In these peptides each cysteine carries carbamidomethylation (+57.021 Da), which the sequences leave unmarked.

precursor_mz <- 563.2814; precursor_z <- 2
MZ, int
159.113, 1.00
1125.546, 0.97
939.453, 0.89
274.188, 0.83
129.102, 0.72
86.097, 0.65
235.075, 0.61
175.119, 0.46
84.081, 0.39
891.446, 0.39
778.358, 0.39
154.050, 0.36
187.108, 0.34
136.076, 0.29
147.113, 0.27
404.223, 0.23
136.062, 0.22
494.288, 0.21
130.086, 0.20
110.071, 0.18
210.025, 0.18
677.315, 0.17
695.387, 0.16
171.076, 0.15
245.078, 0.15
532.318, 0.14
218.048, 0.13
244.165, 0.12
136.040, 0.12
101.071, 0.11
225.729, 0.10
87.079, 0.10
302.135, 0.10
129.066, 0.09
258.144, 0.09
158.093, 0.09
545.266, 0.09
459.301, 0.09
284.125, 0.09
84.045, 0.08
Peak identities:
m/z 84.045: Imm-E-H2O
m/z 84.081: Imm-K-NH3
m/z 101.071: Imm-Q
m/z 136.076: Imm-Y
m/z 158.093: y_1-NH3
m/z 159.113: a_2
m/z 175.119: y_1
m/z 187.108: b_2
m/z 284.125: b_3-H2O
m/z 302.135: b_3
m/z 404.223: y_3
m/z 532.318: y_4
m/z 695.387: y_5
m/z 939.453: y_7
m/z 1125.546: prec
Hits:
1) SVDEYKTQR - 99%
Theoretical neutral mass: 1124.5462 Da
Backbone bonds with an ion: 6 of 8
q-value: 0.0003
Protein: Protein MSN5 (MSN5, P52918)
Residues: 1143-1151
Protein's organism: Saccharomyces cerevisiae
Precursor neutral mass: 1124.548 Da
Order not fixed by the main ion series: S1-V2, T7-Q8

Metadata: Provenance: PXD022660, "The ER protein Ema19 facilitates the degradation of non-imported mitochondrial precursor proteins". Species listed for the study: Chlamydomonas reinhardtii and Saccharomyces cerevisiae. Conditions of this sample: material: cell lysate; medium: full medium with 2% glucose; extract: GFP-Trap co-immunoprecipitation, on-bead tryptic digest. The proteins were cleaved with trypsin. The spectra were recorded on Q Exactive HF. Fragment peaks have been charge-reduced to 1+ wherever their charge could be determined.